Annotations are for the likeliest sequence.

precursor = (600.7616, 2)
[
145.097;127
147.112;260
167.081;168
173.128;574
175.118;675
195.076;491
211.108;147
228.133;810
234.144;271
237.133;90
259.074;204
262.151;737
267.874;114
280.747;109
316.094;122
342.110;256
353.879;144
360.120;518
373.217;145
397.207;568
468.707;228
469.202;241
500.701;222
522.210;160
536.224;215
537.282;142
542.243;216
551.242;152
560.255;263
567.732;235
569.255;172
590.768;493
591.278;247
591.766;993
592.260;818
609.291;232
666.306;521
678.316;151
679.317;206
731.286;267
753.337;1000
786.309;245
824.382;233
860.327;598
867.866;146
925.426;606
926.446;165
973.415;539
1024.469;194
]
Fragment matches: y1 (147.112); y2 (234.144); y3 (397.207); y5 (609.291); y6 (666.306); y7 (753.337); y8 (824.382); y9 (925.426); y5-H2O (591.278); b2-NH3 (259.074); b3-NH3 (360.120); b8-H2O (786.309); p-H2O^2 (591.766)
Candidate sequences:
* QM(+15.99)TASGPDYSK | 99%
Modifications: oxidation on M2; Chemical formula: C49H77N13O20S; Precursor mass error: -3.5 ppm; Intensity explained: 36%; Bond coverage: 8 of 10; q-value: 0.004; Species: Bdellovibrio bacteriovorus; Residues the ladder does not order: Q1-M2, P7-D8

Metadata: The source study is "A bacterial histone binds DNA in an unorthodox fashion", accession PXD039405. Experimental condition: organism: Bdellovibrio bacteriovorus; material: cells; extract: whole cell extract; method: Q Exactive, HCD, 120 min gradient. The digest was prepared with trypsin. Fragmentation technique: HCD.